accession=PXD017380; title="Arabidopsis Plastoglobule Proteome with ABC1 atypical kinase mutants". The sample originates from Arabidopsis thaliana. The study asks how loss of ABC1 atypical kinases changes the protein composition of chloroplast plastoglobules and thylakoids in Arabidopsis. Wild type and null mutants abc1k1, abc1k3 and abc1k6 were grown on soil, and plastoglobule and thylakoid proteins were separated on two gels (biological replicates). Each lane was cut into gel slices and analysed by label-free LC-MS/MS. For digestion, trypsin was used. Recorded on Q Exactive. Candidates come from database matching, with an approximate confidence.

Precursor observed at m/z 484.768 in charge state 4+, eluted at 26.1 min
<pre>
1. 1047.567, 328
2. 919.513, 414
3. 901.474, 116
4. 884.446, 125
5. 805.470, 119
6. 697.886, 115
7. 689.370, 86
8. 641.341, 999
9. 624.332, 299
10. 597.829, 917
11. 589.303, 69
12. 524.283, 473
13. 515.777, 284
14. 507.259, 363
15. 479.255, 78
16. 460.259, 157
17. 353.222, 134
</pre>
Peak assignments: 805.47 = y6, 919.51 = y7, 460.26 = y7^2, 1047.57 = y8, 524.28 = y8^2, 597.83 = y9^2, 641.34 = y10^2, 697.89 = y11^2, 515.78 = y8-17^2, 589.30 = y9-17^2, 689.37 = y11-17^2, 353.22 = b3-18
Shortlist:
#1 EKIGNLSFQNYRPNKK - 0.90
Modified residues: none
Calculated monoisotopic mass: 1935.0326 Da
Cleavages seen: 6 of 15
Observed mass: 1935.043 Da
Stretches of unproven order: E1-N5, Y11-K16